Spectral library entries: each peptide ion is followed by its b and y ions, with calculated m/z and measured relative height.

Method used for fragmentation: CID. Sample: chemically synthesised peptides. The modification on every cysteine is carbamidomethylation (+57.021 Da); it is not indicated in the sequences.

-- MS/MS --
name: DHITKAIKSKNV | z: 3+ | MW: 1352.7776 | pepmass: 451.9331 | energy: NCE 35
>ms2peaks
551.353  100.0 [y10^2]
253.093  37.9 [b2]
494.811  33.1 [y9^2]
618.857  20.3 [b11^2]
575.351  18.1 [y5]
561.835  14.3 [b10^2]
380.240  12.1 [y7^2]
366.177  12.1 [b3]
619.883  7.8 [y11^2]
444.287  6.9 [y8^2]
232.129  6.3 [y2]
759.472  5.9 [y7]
447.256  5.9 [y4]
688.435  4.8 [y6]
390.224  4.7 [b7^2]
344.721  4.6 [y6^2]
467.225  4.2 [b4]
595.320  4.1 [b5]
779.441  3.9 [b7]
666.357  3.2 [b6]
288.179  3.1 [y5^2]
497.788  2.8 [b9^2]
333.682  2.1 [b6^2]
360.224  1.6 [y3]
907.536  0.8 [b8]
298.164  0.7 [b5^2]
887.567  0.7 [y8]
994.568  0.3 [b9]
234.116  0.3 [b4^2]
224.132  0.1 [y4^2]
127.050  0.1 [b2^2]
988.615  0.1 [y9]

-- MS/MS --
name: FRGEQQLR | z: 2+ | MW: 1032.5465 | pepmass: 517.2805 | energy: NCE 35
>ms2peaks
730.384  100.0 [y6]
859.442  49.7 [b7]
490.241  40.9 [b4]
544.320  39.8 [y4]
746.358  33.1 [b6]
175.119  31.6 [y1]
304.177  22.1 [b2]
618.299  17.2 [b5]
288.203  14.9 [y2]
443.746  14.8 [y7^2]
416.262  13.3 [y3]
886.485  10.3 [y7]
673.363  7.3 [y5]
309.653  4.6 [b5^2]
373.683  3.9 [b6^2]
430.225  3.3 [b7^2]
361.198  3.0 [b3]
337.185  1.3 [y5^2]

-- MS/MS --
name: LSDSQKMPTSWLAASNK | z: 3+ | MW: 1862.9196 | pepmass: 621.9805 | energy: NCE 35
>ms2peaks
490.262  100.0 [y5]
832.409  82.1 [y15^2]
603.303  54.0 [y11^2]
603.346  54.0 [y6]
876.457  40.9 [y8]
790.376  31.6 [b7]
419.225  31.4 [y4]
537.783  31.3 [y10^2]
538.258  31.3 [b10^2]
687.840  21.6 [b12^2]
774.896  19.5 [y14^2]
789.425  15.0 [y7]
723.358  14.7 [b13^2]
348.188  11.7 [y3]
667.350  9.5 [y12^2]
731.380  9.5 [y13^2]
659.336  9.5 [b6]
494.742  8.6 [b9^2]
531.241  8.5 [b5]
1075.509  8.4 [b10]
395.216  8.3 [y7^2]
395.692  8.3 [b7^2]
802.393  6.7 [b15^2]
631.298  6.7 [b11^2]
988.477  6.3 [b9]
201.123  6.3 [b2]
758.877  6.1 [b14^2]
1074.558  5.6 [y10]
438.732  4.7 [y8^2]
977.505  3.6 [y9]
403.182  3.5 [b4]
261.156  3.0 [y2]
444.218  3.0 [b8^2]
316.150  2.9 [b3]
1261.588  2.8 [b11]
302.177  2.7 [y6^2]
330.172  1.9 [b6^2]
887.429  0.7 [b8]
1205.598  0.4 [y11]
1374.672  0.3 [b12]
1333.693  0.2 [y12]
210.116  0.1 [y4^2]
1445.709  0.1 [b13]

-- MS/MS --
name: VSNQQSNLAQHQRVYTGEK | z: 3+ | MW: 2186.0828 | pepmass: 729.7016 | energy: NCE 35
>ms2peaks
815.918  100.0 [y14^2]
879.948  90.9 [y15^2]
1000.998  48.0 [y17^2]
943.977  42.2 [y16^2]
871.427  31.2 [b8]
658.839  29.9 [y11^2]
772.402  25.1 [y13^2]
559.291  16.7 [y9^2]
715.381  14.6 [y12^2]
1020.996  13.6 [b18^2]
623.320  10.3 [y10^2]
490.762  9.6 [y8^2]
557.268  8.9 [b5]
927.964  7.9 [b16^2]
429.209  7.2 [b4]
597.288  6.4 [y5]
644.300  4.9 [b6]
877.440  4.8 [b15^2]
746.374  4.8 [b13^2]
795.908  4.2 [b14^2]
1207.581  4.1 [b11]
758.343  3.9 [b7]
942.464  3.7 [b9]
434.225  3.6 [y4]
956.475  3.3 [b17^2]
852.457  2.4 [y7]
333.177  2.4 [y3]
1070.522  2.0 [b10]
301.151  1.8 [b3]
980.516  1.5 [y8]
276.155  1.0 [y2]
299.148  0.8 [y5^2]
1117.575  0.5 [y9]
1316.671  0.3 [y11]
1245.633  0.2 [y10]
604.294  0.2 [b11^2]
1335.640  0.1 [b12]

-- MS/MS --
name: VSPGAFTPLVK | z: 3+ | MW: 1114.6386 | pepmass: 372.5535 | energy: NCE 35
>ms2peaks
456.318  100.0 [y4]
187.108  15.3 [b2]
465.276  1.0 [y9^2]
147.113  0.7 [y1]
228.663  0.4 [y4^2]
359.265  0.3 [y3]
757.388  0.2 [b8]
412.219  0.2 [b5]
341.182  0.2 [b4]
284.160  0.1 [b3]
279.186  0.1 [y5^2]
352.721  0.1 [y6^2]
559.287  0.1 [b6]
557.366  0.1 [y5]
660.335  0.1 [b7]
246.181  0.1 [y2]
416.750  0.1 [y8^2]
180.136  0.1 [y3^2]
388.239  0.1 [y7^2]
870.472  0.1 [b9]
704.434  0.1 [y6]

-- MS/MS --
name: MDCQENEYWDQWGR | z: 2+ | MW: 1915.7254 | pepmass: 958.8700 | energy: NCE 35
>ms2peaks
847.385  100.0 [y6]
661.305  93.2 [y5]
1010.448  88.9 [y7]
1253.533  51.9 [y9]
835.836  44.5 [y12^2]
1256.435  35.9 [b9]
907.292  35.4 [b7]
418.220  31.9 [y3]
546.278  30.0 [y4]
1070.355  28.0 [b8]
1139.490  27.9 [y8]
1382.576  24.5 [y10]
1685.599  24.2 [b12]
1371.462  23.4 [b10]
1499.520  21.9 [b11]
664.207  17.2 [b5]
778.249  13.0 [b6]
1510.635  10.7 [y11]
1742.621  7.1 [b13]
535.164  6.8 [b4]
407.105  5.5 [b3]
893.350  4.5 [y13^2]
755.821  1.6 [y11^2]
570.249  1.5 [y8^2]
691.792  1.1 [y10^2]
627.270  0.7 [y9^2]
1670.665  0.4 [y12]
1785.692  0.3 [y13]

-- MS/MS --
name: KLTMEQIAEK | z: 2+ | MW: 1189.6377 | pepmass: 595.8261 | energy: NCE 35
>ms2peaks
588.335  100.0 [y5]
949.466  86.5 [y8]
1062.550  70.1 [y9]
1044.539  29.7 [b9]
848.418  21.5 [y7]
915.497  15.7 [b8]
717.378  14.3 [y6]
844.460  11.1 [b7]
242.186  10.2 [b2]
347.193  8.8 [y3]
460.277  6.0 [y4]
276.155  5.8 [y2]
731.376  5.6 [b6]
474.274  5.6 [b4]
603.317  5.5 [b5]
531.779  4.5 [y9^2]
522.773  4.3 [b9^2]
343.234  2.9 [b3]
475.237  2.9 [y8^2]
458.252  2.4 [b8^2]
302.162  0.9 [b5^2]
366.191  0.8 [b6^2]
359.193  0.8 [y6^2]

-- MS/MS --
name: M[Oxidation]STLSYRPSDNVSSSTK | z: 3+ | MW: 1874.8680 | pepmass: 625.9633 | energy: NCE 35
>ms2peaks
714.342  100.0 [y13^2]
770.884  86.0 [y14^2]
771.349  86.0 [b14^2]
821.408  66.9 [y15^2]
670.826  38.0 [y12^2]
864.924  21.5 [y16^2]
865.388  21.5 [b16^2]
589.294  20.3 [y11^2]
235.075  15.6 [b2]
608.325  13.9 [y6]
509.257  8.8 [y5]
511.243  6.8 [y10^2]
722.368  6.0 [y7]
1021.480  4.9 [y10]
336.122  4.7 [b3]
428.205  4.1 [b7^2]
536.238  3.8 [b5]
449.206  3.1 [b4]
684.317  2.7 [b12^2]
419.201  2.4 [y8^2]
422.225  1.3 [y4]
837.395  1.0 [y8]
476.731  0.9 [b8^2]
335.193  0.8 [y3]
634.782  0.7 [b11^2]
520.247  0.7 [b9^2]
814.865  0.7 [b15^2]
924.427  0.6 [y9]
699.302  0.5 [b6]
255.132  0.2 [y5^2]
462.717  0.2 [y9^2]
727.833  0.1 [b13^2]
248.160  0.1 [y2]
1268.558  0.1 [b11]
361.688  0.1 [y7^2]
1039.488  0.1 [b9]
952.456  0.1 [b8]
1154.515  0.1 [b10]

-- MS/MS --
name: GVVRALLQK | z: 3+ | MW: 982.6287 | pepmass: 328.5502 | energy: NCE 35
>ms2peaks
414.277  100.0 [y7^2]
157.097  9.3 [b2]
388.255  5.6 [y3]
298.698  3.5 [b6^2]
364.742  2.4 [y6^2]
355.240  0.9 [b7^2]
463.811  0.7 [y8^2]
256.166  0.7 [b3]
412.267  0.5 [b4]
242.156  0.5 [b5^2]
275.171  0.5 [y2]
419.269  0.4 [b8^2]
206.637  0.4 [b4^2]
147.113  0.3 [y1]
572.377  0.3 [y5]
483.304  0.3 [b5]
251.173  0.3 [y4^2]
501.340  0.3 [y4]
194.631  0.3 [y3^2]
286.692  0.3 [y5^2]
596.388  0.3 [b6]
709.472  0.1 [b7]
138.089  0.1 [y2^2]

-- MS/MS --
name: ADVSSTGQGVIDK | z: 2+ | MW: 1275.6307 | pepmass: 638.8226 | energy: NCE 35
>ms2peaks
1015.505  100.0 [b11]
474.292  81.9 [y4]
603.304  56.7 [y12^2]
373.172  26.2 [b4]
991.505  25.3 [y10]
803.353  21.0 [b9]
409.224  20.3 [y8^2]
746.332  19.0 [b8]
904.473  17.9 [y9]
262.140  10.7 [y2]
286.140  8.5 [b3]
1130.532  6.7 [b12]
496.256  6.5 [y10^2]
375.224  3.1 [y3]
561.251  3.0 [b6]
618.273  2.5 [b7]
902.421  2.5 [b10]
460.204  2.2 [b5]
817.441  2.0 [y8]
330.190  1.9 [y6^2]
358.701  1.6 [y7^2]
1090.574  1.4 [y11]
659.372  1.1 [y6]
187.071  0.6 [b2]
1205.601  0.2 [y12]

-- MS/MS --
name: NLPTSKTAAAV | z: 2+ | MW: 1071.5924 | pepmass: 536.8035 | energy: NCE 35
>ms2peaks
423.240  100.0 [y9^2]
845.473  80.2 [y9]
478.264  38.8 [b10^2]
228.134  20.3 [b2]
884.484  6.5 [b9]
479.782  2.3 [y10^2]
955.521  2.3 [b10]
813.446  2.1 [b8]
442.745  2.1 [b9^2]
513.267  1.9 [b5]
189.123  1.9 [y2]
748.420  1.9 [y8]
325.187  1.3 [b3]
647.372  1.0 [y7]
560.340  0.9 [y6]
426.235  0.9 [b4]
260.160  0.7 [y3]
641.362  0.6 [b6]
742.409  0.5 [b7]
432.245  0.4 [y5]
407.227  0.3 [b8^2]
331.198  0.3 [y4]
324.190  0.1 [y7^2]
321.184  0.1 [b6^2]
280.674  0.1 [y6^2]

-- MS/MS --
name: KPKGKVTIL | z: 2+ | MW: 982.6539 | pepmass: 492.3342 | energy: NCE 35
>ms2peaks
426.787  100.0 [b8^2]
428.287  24.7 [y8^2]
855.566  24.3 [y8]
758.513  20.0 [y7]
226.155  16.1 [b2]
739.482  7.9 [b7]
638.435  7.6 [b6]
630.419  7.4 [y6]
245.186  4.6 [y2]
539.366  4.2 [b5]
354.250  4.2 [b3]
370.245  3.0 [b7^2]
379.760  3.0 [y7^2]
852.567  2.6 [b8]
411.271  2.2 [b4]
445.302  1.6 [y4]
287.202  1.6 [y5^2]
346.234  1.1 [y3]
573.397  0.7 [y5]
319.721  0.4 [b6^2]
270.187  0.2 [b5^2]

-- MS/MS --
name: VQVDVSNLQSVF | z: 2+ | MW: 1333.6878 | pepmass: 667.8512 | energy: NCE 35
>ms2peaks
541.298  100.0 [b5]
794.404  86.3 [y7]
983.516  19.9 [b9]
855.457  16.1 [b8]
480.245  13.9 [y4]
593.329  13.8 [y5]
628.330  13.0 [b6]
1008.500  11.2 [y9]
1169.616  11.0 [b11]
327.203  10.6 [b3]
442.230  10.2 [b4]
707.372  10.1 [y6]
742.373  8.9 [b7]
1070.548  8.5 [b10]
352.187  6.3 [y3]
228.134  5.4 [b2]
893.473  4.8 [y8]
265.155  3.6 [y2]
1107.568  1.0 [y10]
1235.627  0.1 [y11]